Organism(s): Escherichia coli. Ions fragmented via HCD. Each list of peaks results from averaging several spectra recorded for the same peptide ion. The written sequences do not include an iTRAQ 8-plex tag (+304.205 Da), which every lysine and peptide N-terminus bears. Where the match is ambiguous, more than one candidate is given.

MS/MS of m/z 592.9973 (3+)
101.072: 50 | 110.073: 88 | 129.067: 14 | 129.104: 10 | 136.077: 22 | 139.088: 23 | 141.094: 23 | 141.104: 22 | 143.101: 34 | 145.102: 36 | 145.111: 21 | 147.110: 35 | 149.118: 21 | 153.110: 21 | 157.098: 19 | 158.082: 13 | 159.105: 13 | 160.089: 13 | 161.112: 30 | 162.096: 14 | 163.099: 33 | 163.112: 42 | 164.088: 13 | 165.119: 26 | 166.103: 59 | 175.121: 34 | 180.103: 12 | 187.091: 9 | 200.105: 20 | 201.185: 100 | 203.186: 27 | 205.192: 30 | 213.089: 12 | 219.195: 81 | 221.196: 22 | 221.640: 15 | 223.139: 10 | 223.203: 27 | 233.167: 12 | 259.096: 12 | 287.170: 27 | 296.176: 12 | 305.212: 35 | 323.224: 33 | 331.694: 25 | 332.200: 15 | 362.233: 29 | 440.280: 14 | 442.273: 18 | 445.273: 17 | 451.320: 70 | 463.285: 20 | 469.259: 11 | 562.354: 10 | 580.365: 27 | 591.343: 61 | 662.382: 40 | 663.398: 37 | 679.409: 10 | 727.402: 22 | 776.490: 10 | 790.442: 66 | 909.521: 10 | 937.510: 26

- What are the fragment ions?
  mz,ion
451.320,y1
790.442,b5
591.343,b3
101.072,immonium Q
662.382,b4
663.398,y3-CH4SO
305.212,intact tag
362.233,b1
580.365,y2
937.510,b6
727.402,y3
463.285,b2
445.273,b2-H2O
562.354,y2-H2O
776.490,y4-CH4SO
909.521,a6

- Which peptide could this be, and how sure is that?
  GTQAQFIM(ox)EK
ID confidence: firm

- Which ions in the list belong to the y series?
  y1, y2 and y3.

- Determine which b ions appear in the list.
  b1, b2, b3, b4, b5 and b6.

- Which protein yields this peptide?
  Adenylate kinase (adk, P69441), residues 14 to 23.